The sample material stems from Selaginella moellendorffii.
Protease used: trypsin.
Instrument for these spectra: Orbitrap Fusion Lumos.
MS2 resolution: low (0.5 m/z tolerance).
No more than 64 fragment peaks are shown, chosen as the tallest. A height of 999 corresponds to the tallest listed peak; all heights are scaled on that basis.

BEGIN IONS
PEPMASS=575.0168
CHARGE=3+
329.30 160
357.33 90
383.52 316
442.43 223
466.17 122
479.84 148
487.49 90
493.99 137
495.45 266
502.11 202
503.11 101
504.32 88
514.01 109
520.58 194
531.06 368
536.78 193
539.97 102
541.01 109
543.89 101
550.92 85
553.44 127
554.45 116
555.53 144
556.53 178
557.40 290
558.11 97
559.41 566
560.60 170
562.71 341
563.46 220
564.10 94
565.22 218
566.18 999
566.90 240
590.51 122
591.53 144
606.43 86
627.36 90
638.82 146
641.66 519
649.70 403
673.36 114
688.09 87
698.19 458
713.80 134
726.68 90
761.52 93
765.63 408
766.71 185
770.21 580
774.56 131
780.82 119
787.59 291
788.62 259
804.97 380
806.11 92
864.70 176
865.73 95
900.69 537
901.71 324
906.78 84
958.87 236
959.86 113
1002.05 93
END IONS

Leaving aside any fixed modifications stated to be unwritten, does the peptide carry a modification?
Modifications to report: none.

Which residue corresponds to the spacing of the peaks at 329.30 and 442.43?
The interval measures 113.13 and matches leucine or isoleucine (L/I), residue mass 113.08.

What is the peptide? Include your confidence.
1. LALQPQHGLPLLLGRP, almost certain

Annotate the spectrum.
{"y3": 329.30, "y4": 442.43, "y5": 555.53, "y7": 765.63, "y7^2": 383.52, "y12^2": 649.70, "y13^2": 713.80, "y14^2": 770.21, "b9^2": 479.84, "b12^2": 641.66, "b13^2": 698.19, "b14^2": 726.68, "b15^2": 804.97, "y7 13C": 766.71}

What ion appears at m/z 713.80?
m/z 713.80 is y13^2: the last 13 residues (QPQHGLPLLLGRP), charge 2+.

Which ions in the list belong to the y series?
y3, y4, y5, y7, y12, y13 and y14.

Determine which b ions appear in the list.
b9, b12, b13, b14 and b15.

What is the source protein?
Uncharacterized protein (SELMODRAFT_80290, D8QX29), residues 499 to 514.